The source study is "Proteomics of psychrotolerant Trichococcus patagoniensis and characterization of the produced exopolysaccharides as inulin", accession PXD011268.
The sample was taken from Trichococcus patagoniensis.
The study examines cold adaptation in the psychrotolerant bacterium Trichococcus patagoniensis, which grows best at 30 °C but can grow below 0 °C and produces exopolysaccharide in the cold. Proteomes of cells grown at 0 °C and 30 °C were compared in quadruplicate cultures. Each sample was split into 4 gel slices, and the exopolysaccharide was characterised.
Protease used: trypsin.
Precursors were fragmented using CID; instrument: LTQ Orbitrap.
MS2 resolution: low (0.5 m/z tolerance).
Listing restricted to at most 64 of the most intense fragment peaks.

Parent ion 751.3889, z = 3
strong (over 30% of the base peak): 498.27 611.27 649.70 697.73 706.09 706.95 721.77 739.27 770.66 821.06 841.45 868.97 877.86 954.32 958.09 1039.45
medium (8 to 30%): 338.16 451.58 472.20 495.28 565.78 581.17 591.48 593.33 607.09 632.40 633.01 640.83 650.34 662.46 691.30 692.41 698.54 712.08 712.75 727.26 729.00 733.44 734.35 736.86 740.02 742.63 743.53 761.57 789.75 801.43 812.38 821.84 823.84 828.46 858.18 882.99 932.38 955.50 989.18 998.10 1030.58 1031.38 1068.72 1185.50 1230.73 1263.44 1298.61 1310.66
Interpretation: AREYAVAGNGPVLIETIC(cam)YR
ID confidence: confident, 99%
Mods: carbamidomethylation on C18 | Formula: C99H158N28O30S | Calculated monoisotopic mass: 2251.1419 Da | Cleavages seen: 10 of 19 | Protein match: Pyruvate dehydrogenase E1 component subunit alpha (C8U37_101217, A0A2T5IRE5) | Protein positions: 249-268 | Protein's organism: Trichococcus patagoniensis | Precursor neutral mass: 2251.145 Da | Residues whose order the peaks leave open: A1-N9, P11-V12
Fragment matches: y2 at 338.16 | y3 at 498.27 | y4 at 611.27 | y6 at 841.45 | y7 at 954.32 | y10 at 1263.44 | y10(2+) at 632.40 | b9 at 932.38 | b10(2+) at 495.28 | b12 at 1185.50 | b13 at 1298.61 | b13(2+) at 649.70 | b14(2+) at 706.09 | b15(2+) at 770.66 | b17(2+) at 877.86 | b18(2+) at 958.09 | b19(2+) at 1039.45 | b8-NH3 at 801.43 | b13-H2O(2+) at 640.83 | b16-H2O(2+) at 812.38 | b17-H2O(2+) at 868.97 | b19-H2O(2+) at 1030.58 | b12(2+) or y4-H2O at 593.33 | y7+i at 955.50